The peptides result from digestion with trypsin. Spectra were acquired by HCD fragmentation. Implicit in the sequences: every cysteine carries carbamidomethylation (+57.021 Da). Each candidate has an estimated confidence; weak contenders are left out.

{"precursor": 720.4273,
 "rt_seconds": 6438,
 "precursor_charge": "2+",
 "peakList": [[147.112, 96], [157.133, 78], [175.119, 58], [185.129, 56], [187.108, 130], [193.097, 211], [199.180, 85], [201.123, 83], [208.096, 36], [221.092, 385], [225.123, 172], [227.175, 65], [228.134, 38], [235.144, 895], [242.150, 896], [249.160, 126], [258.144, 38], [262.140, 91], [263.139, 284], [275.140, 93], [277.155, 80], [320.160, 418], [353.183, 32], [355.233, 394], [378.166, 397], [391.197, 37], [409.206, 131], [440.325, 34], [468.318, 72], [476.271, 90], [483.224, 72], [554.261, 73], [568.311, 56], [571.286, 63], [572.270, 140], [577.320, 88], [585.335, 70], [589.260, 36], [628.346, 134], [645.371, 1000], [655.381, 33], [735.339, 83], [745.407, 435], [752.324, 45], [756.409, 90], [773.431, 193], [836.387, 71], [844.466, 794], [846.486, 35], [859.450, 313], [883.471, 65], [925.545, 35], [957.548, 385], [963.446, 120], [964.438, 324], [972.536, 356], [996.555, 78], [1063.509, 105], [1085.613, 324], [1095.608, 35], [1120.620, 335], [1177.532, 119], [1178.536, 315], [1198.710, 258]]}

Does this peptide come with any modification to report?
No, none.

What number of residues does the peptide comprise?
Peptide length = 13 residues.

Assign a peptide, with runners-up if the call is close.
1) LQIIINPATTVEK - 99%

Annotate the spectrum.
147.112: y1, 476.271: y4, 577.320: y5, 745.407: y7, 859.450: y8, 972.536: y9, 1085.613: y10, 1198.710: y11, 242.150: b2, 355.233: b3, 468.318: b4, 258.144: y2-H2O, 225.123: b2-NH3, 440.325: a4
Further peaks fit a co-eluting peptide: GYVYIAQPPLYR [z=2] - 175.119: y1, 221.092: b2, 320.160: b3, 483.224: b4, 645.371: y5, 773.431: y6, 844.466: y7, 957.548: y8, 1120.620: y9